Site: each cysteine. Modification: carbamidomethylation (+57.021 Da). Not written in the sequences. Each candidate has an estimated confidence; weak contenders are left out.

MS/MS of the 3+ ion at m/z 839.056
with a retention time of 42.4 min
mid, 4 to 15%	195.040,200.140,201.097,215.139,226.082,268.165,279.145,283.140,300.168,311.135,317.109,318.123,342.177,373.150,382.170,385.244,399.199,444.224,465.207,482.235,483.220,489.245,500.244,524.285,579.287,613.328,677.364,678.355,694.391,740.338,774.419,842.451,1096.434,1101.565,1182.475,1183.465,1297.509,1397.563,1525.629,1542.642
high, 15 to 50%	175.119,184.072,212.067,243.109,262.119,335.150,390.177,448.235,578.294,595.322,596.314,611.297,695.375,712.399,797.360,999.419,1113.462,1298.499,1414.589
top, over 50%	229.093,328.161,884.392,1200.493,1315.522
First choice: NNVATLVFNQVDSNDSGEYICR (very strong, 99%)
Modifications: only the fixed ones; Elemental formula: C105H163N31O39S; Theoretical neutral mass: 2514.1445 Da; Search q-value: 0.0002; Measured neutral mass: 2514.146 Da; Residues whose order the peaks leave open: F8-N9
Interpreted peaks:
mz,ion
175.119,y1
201.097,a2
212.067,b2-17
215.139,internal TL
229.093,b2
243.109,internal NQ
262.119,internal FN
300.168,a3
311.135,b3-17
317.109,internal DSN
318.123,y2-17
328.161,b3
335.150,y2
342.177,internal NQV
382.170,b4-17
385.244,internal VATL
390.177,y6-18^2
399.199,b4
448.235,y3
482.235,b5-18
483.220,b5-17
489.245,internal VFNQ
500.244,b5
595.322,b6-18
611.297,y4
613.328,b6
694.391,b7-18
695.375,b7-17
712.399,b7
740.338,y5
797.360,y6
884.392,y7
999.419,y8
1096.434,y9-17
1101.565,b10
1113.462,y9
1182.475,y10-18
1183.465,y10-17
1200.493,y10
1297.509,y11-18
1298.499,y11-17
1315.522,y11
1397.563,y12-17
1414.589,y12
1525.629,y13-17
1542.642,y13

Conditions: The sample was obtained from Sus scrofa domesticus. Porcine hearts decellularized and processed to ECM hydrogel; bottom-up proteomics digestion; LC-MS/MS on Q Exactive HF. The sample: material: decellularized heart extracellular matrix hydrogel. Digestion of the proteins employed trypsin. How were the spectra acquired? On Q Exactive HF, using HCD.